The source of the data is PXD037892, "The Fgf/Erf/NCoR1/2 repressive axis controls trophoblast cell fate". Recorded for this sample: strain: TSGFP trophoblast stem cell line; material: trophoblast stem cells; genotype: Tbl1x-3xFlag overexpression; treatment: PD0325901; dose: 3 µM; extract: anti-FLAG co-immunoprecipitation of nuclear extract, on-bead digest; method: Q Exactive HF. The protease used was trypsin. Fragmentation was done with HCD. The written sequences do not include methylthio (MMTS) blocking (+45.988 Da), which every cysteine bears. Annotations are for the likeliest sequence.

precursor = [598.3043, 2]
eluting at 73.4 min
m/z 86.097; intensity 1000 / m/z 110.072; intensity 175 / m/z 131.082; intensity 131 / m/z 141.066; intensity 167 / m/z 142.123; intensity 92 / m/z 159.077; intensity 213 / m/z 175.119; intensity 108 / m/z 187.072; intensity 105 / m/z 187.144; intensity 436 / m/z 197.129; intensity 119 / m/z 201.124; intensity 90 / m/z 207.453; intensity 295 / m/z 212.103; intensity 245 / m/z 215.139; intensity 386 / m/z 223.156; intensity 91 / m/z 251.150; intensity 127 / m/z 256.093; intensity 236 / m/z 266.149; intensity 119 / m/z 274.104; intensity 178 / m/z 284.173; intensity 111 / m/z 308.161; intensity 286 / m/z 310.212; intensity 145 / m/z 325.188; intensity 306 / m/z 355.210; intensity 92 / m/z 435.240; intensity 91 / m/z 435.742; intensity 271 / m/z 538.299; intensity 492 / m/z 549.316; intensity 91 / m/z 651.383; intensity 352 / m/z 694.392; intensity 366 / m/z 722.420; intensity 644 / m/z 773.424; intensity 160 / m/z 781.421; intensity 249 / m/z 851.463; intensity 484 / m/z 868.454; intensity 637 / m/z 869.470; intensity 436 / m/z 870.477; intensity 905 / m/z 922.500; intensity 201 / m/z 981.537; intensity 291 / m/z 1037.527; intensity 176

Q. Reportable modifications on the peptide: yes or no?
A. No, there is none to report.

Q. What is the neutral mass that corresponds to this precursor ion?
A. Applying (m/z − 1.00728) × 2 yields 1194.594 Da.

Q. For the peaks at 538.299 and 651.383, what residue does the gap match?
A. The two peaks differ by 113.084; this matches leucine or isoleucine (L/I), residue mass 113.084.

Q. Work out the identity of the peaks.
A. [(175.119, "y1 +R"), (538.299, "y4 +YVT"), (651.383, "y5 +I"), (722.420, "y6 +A"), (851.463, "y7 +E"), (922.500, "y8 +A"), (1037.527, "y9 +D"), (159.077, "b2 +GT"), (274.104, "b3 +D"), (141.066, "b2-H2O"), (256.093, "b3-H2O"), (131.082, "a2"), (86.097, "imm(L/I)")]

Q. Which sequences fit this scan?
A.
1. GTDAEAIYVTR [99%]

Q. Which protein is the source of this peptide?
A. Nucleoporin Nup43 (Nup43, P59235), residues 366 to 376.

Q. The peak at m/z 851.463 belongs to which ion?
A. m/z 851.463 is labelled y7, which refers to the last 7 residues (EAIYVTR), charge 1+.

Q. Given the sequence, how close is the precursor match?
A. Calculated m/z: 598.3013; error: +5.0 ppm.